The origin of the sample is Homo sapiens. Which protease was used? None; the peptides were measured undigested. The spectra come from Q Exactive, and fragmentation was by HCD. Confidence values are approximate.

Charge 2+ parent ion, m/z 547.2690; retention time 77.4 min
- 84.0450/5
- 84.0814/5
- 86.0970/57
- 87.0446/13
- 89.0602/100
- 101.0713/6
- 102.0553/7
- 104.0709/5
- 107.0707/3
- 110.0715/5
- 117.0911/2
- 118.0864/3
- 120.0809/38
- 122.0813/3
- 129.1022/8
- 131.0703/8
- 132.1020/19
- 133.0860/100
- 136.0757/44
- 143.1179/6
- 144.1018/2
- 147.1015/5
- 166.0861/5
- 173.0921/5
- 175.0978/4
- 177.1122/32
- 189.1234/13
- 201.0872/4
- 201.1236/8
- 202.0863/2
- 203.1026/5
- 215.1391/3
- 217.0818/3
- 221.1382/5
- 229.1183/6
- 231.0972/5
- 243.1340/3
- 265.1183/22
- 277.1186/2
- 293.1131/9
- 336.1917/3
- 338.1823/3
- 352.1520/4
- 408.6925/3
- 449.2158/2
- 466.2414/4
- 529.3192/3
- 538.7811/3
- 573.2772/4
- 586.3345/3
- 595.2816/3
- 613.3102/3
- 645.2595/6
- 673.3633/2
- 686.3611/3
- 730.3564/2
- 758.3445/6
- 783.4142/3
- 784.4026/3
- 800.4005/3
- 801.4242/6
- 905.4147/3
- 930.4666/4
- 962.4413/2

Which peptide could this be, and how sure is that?
YEQSHIFGL [0.99]

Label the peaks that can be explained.
132.1020 [y1]; 189.1234 [y2]; 336.1917 [y3]; 586.3345 [y5]; 673.3633 [y6]; 801.4242 [y7]; 930.4666 [y8]; 293.1131 [b2]; 645.2595 [b5]; 758.3445 [b6]; 905.4147 [b7]; 962.4413 [b8]; 783.4142 [y7-18]; 784.4026 [y7-17]; 265.1183 [a2]; 730.3564 [a6]; 338.1823 [internal-SHI]; 466.2414 [internal-QSHI]; 84.0450 [E-18 immonium]; 86.0970 [L/I immonium]; 101.0713 [Q immonium]; 102.0553 [E immonium]; 110.0715 [H immonium]; 120.0809 [F immonium]; 136.0757 [Y immonium]

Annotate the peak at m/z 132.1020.
It is y1 at m/z 132.1020: the last residue (L), charge 1+.

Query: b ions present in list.
b2, b5, b6, b7 and b8.

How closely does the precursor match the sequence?
Computed m/z 547.2693, giving -0.5 ppm error.